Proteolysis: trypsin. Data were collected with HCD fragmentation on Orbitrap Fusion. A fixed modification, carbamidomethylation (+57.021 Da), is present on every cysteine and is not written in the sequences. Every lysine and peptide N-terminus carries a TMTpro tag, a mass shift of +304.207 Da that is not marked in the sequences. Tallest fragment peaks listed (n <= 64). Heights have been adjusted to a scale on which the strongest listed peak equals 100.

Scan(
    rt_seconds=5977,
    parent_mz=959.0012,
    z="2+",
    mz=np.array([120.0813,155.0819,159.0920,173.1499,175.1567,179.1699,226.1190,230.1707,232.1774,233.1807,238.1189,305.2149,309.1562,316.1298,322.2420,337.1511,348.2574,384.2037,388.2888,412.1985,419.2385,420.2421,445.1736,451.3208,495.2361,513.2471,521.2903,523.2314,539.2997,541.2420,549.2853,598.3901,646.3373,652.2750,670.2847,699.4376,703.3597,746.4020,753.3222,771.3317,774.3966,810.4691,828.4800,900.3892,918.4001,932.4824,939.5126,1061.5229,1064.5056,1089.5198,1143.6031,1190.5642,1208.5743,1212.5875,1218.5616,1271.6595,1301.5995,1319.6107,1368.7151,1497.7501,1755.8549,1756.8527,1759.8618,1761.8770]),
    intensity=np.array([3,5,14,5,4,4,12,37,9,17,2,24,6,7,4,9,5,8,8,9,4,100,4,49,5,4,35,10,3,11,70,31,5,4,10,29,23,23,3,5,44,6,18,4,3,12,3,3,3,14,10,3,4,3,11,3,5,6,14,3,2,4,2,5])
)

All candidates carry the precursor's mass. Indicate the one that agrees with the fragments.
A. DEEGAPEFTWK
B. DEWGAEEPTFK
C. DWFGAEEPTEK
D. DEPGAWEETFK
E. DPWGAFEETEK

DEPGAWEETFK, option D.

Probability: 99%
Assignments: {"451.32": "y1", "598.39": "y2", "699.44": "y3", "828.48": "y4", "1143.60": "y6", "1271.66": "y8", "1368.72": "y9", "1497.75": "y10", "420.24": "b1", "549.29": "b2", "646.34": "b3", "703.36": "b4", "774.40": "b5", "1089.52": "b7", "1218.56": "b8", "1319.61": "b9", "810.47": "y4-18", "939.51": "y5-18", "1301.60": "b9-18", "521.29": "a2", "746.40": "a5", "1061.52": "a7", "1190.56": "a8", "155.08": "internal-PG", "226.12": "internal-PGA", "316.13": "internal-WE", "412.20": "internal-PGAW", "445.17": "internal-WEE", "541.24": "internal-PGAWE", "670.28": "internal-PGAWEE", "120.08": "imm F", "159.09": "imm W", "305.21": "whole tag"}